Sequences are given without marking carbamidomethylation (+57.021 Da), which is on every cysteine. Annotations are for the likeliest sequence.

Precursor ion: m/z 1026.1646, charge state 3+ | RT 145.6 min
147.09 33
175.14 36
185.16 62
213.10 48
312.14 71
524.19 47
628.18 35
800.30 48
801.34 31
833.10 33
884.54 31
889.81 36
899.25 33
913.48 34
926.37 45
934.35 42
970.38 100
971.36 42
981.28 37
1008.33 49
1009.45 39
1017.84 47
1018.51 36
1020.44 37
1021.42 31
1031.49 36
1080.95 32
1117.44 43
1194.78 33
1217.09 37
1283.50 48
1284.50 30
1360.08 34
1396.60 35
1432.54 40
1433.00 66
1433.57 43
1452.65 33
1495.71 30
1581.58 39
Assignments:
175.14,y1 +R
312.14,y2 +H
524.19,y4 +PD
800.30,y6 +EF
913.48,y7 +L
970.38,y8 +G
1117.44,y9 +F
1452.65,y12 +GDY
1581.58,y13 +E
1433.00,y24++
213.10,b2 +VL
1283.50,b11
1396.60,b12 +L
1495.71,b13 +V
899.25,b16++ +EGD
185.16,a2
1020.44,prec-H2O+++
801.34,y6 iso1
971.36,y8 iso1
1284.50,b11 iso1
Suggested sequence: VLFDAVCNHLNLVEGDYFGLEFPDHR
ID confidence: 0.99
PTMs: only the fixed ones
Formula: C140H202N36O41S
Calculated monoisotopic mass: 3075.4549 Da
Share of listed intensity explained: 55%
Bond coverage: 13 of 25
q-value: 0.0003
Protein's organism: Mus musculus

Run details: The sample was prepared from Mus musculus. Protein digestion was performed with trypsin. The instrument was Orbitrap Fusion Lumos, and the fragmentation method was HCD. Fragment m/z values are accurate only to about 0.5.